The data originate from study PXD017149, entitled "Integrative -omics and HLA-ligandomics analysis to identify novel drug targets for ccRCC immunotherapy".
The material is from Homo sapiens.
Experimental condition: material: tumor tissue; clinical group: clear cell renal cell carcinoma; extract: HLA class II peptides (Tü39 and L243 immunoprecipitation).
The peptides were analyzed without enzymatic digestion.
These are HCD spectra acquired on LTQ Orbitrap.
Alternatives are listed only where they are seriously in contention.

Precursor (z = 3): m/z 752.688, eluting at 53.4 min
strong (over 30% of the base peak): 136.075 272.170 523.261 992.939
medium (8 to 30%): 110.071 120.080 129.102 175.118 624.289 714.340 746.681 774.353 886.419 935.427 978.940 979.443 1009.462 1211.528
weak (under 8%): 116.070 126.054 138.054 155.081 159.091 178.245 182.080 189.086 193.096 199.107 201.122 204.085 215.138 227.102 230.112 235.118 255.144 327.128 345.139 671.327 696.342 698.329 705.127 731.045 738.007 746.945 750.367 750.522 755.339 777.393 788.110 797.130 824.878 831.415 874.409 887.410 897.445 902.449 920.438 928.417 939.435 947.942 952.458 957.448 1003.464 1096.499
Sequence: DTQFVRFDSDAASQRMEPR
P(correct): 90%
Calculated monoisotopic mass: 2255.0389 Da; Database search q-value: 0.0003; Protein match: HLA class I histocompatibility antigen, A alpha chain (HLA-A, P04439); Location: 54-72; Species: Homo sapiens; Order taken from the database: T2-Q3, F4-R6, F7-D8, A11-M16
Annotation: 175.118 (y1), 272.170 (y2), 523.261 (y9^2), 624.289 (y11^2), 755.339 (y13^2), 714.340 (y18^3), 345.139 (b3), 1009.462 (b8), 1096.499 (b9), 1211.528 (b10), 928.417 (b16^2), 992.939 (b17^2), 255.144 (y2-17), 671.327 (y5-17), 886.419 (y7-17), 957.448 (y8-17), 824.878 (y14-17^2), 874.409 (y15-17^2), 947.942 (y16-17^2), 327.128 (b3-18), 189.086 (a2), 746.681 (prec-18^3), 199.107 (int(EP-28)), 227.102 (int(EP)), 230.112 (int(TQ)), 120.080 (immonium F)